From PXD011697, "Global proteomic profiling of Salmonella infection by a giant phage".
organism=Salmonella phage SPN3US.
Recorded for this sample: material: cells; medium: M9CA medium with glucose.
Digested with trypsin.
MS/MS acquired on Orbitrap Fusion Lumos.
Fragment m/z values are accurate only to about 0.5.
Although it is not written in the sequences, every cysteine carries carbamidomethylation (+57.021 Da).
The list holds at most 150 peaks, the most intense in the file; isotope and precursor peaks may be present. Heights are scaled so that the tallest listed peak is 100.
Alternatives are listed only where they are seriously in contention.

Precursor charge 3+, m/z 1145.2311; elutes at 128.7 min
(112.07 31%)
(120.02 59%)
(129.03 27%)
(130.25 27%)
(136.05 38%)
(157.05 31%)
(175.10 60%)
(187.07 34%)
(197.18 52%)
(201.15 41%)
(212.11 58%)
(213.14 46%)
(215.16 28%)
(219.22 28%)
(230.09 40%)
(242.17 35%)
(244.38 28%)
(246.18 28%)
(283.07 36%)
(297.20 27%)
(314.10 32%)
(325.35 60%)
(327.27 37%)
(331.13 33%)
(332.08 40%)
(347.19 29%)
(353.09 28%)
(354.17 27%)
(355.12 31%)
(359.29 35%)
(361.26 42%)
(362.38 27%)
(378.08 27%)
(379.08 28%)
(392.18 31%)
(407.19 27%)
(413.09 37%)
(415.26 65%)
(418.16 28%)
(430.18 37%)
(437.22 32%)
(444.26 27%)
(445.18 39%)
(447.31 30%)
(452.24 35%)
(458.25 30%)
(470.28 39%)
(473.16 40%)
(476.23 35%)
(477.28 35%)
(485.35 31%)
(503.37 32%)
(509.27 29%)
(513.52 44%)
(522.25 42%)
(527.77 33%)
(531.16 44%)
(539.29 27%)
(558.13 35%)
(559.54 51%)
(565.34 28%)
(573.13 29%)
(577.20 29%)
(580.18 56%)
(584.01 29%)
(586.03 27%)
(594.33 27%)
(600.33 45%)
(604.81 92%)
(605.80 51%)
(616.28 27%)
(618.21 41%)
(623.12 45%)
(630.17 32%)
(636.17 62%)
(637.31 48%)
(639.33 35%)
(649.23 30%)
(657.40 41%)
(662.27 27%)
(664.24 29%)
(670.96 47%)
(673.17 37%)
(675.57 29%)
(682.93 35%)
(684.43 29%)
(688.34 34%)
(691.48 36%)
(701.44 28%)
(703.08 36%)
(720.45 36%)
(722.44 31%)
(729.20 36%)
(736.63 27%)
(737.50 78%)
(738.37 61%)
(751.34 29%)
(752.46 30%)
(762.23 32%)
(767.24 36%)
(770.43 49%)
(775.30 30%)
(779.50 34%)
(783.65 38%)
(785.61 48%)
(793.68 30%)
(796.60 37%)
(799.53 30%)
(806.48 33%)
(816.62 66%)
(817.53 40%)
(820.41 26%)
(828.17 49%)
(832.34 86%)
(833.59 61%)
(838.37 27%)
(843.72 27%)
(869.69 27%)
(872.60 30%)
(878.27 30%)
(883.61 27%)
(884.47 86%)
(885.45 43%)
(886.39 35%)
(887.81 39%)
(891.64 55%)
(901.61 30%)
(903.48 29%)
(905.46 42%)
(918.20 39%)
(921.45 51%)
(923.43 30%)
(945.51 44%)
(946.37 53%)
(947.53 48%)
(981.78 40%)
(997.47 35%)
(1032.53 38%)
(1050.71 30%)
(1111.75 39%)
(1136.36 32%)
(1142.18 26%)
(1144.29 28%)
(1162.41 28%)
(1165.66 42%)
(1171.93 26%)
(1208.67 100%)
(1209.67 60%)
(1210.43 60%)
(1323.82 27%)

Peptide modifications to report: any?
None.

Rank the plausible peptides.
KTTSLSTLLSCICCGVSELDPNLFTNYLAR [very high, 99%]

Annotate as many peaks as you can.
175.10 (y1), 246.18 (y2), 359.29 (y3), 522.25 (y4), 636.17 (y5), 737.50 (y6), 884.47 (y7), 997.47 (y8), 1111.75 (y9), 1208.67 (y10), 1323.82 (y11), 230.09 (b2), 331.13 (b3), 418.16 (b4), 832.34 (b8), 945.51 (b9), 1032.53 (b10), 891.64 (b16++), 1162.41 (b21++), 701.44 (b7-H2O), 120.02 (immonium F), 136.05 (immonium Y), 885.45 (y7 isotope), 1209.67 (y10 isotope)

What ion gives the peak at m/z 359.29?
m/z 359.29 represents y3, namely the last 3 residues (LAR), charge 1+.

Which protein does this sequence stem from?
Uncharacterized protein (SPN3US_0177, G5DES0), residues 55 to 84.

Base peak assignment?
The ion y10 gives the peak at m/z 1208.67; it corresponds to the last 10 residues (PNLFTNYLAR), charge 1+.